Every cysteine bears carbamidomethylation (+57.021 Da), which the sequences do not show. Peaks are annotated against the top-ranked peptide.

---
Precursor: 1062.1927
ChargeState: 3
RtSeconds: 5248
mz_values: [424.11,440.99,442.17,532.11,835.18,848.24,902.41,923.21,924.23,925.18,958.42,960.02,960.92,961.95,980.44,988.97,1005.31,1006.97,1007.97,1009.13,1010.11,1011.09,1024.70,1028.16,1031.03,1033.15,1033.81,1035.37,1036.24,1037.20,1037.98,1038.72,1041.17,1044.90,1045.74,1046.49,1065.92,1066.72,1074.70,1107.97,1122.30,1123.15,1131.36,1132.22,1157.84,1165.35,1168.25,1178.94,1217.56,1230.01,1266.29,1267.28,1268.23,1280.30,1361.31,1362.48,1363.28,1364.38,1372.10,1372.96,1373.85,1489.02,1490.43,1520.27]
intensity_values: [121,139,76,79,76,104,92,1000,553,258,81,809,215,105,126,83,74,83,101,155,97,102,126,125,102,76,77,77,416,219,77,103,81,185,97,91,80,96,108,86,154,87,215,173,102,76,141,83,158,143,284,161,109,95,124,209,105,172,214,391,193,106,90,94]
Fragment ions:
| m/z | ion |
|---|---|
| 532.11 | y5 |
| 923.21 | y8 +PFF |
| 1036.24 | y9 +L |
| 1165.35 | y10 +E |
| 848.24 | y15²⁺ |
| 1372.96 | y24²⁺ |
| 440.99 | b5 |
| 980.44 | b10 |
| 960.02 | b18²⁺ |
| 1074.70 | b20²⁺ +TE |
| 1131.36 | b21²⁺ +L |
| 1065.92 | b20-H2O²⁺ |
| 1122.30 | b11-H2O or b21-H2O²⁺ |
| 1266.29 | y11 or y22²⁺ |
| 1362.48 | b25²⁺ or a13 |
| 924.23 | y8 13C |
| 1037.20 | y9 13C |
Proposed peptides:
- GLNGVPDVVECSYVESNVTELPFFASQVK | good, 90%
Modifications: only the fixed ones
Molecular formula: C142H218N34O47S
Calculated monoisotopic mass: 3183.5434 Da
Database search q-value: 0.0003
Observed mass: 3183.556 Da

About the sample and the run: enzyme=trypsin. The peptide ions were fragmented by CID. Fragment m/z values are accurate only to about 0.5.